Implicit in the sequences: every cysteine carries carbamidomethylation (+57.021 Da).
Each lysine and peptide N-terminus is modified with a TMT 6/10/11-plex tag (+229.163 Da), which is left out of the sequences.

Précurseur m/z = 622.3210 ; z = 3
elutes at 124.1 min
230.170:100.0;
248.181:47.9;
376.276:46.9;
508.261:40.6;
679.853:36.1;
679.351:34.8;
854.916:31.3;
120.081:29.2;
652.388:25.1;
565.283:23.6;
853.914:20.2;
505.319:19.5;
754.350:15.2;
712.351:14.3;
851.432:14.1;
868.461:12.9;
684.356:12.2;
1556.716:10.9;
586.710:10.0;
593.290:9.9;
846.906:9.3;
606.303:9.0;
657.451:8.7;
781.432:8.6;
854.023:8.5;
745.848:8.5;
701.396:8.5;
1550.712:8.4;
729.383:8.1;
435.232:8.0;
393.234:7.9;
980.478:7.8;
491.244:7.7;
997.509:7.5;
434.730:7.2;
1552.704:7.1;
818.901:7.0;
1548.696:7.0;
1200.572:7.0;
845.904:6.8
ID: YDGFRESEFEK
Conf.: 98%
Alternative assignments: -
PTMs: only the fixed ones
Theoretical neutral mass: 1863.9409 Da
Precursor error: +0.2 ppm
Intensity explained: 62%
Backbone bonds with an ion: 9 of 10
Protein's organism: Homo sapiens
Neutral mass: 1863.941 Da
Order not shown by the fragments: E6-S7
Marked peaks:
imm. F 120.08
intact tag 230.17
y1 376.28
b1 393.23
b5++ 434.73
b5++ M+1 435.23
y2 505.32
b2 508.26
b3 565.28
y3 652.39
y9++ 679.35
y9++ M+1 679.85
a4 684.36
b4 712.35
y4 781.43
b5-NH3 851.43
b5 868.46

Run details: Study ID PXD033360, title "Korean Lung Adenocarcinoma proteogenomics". The biological material was derived from Homo sapiens. Experimental condition: material: lung tissue; clinical group: never-smoker lung adenocarcinoma without EGFR or ALK alteration; extract: tryptic peptides, high-pH reversed-phase fraction, global proteome; fraction: 4. Digest: trypsin. Acquired on Q Exactive with HCD.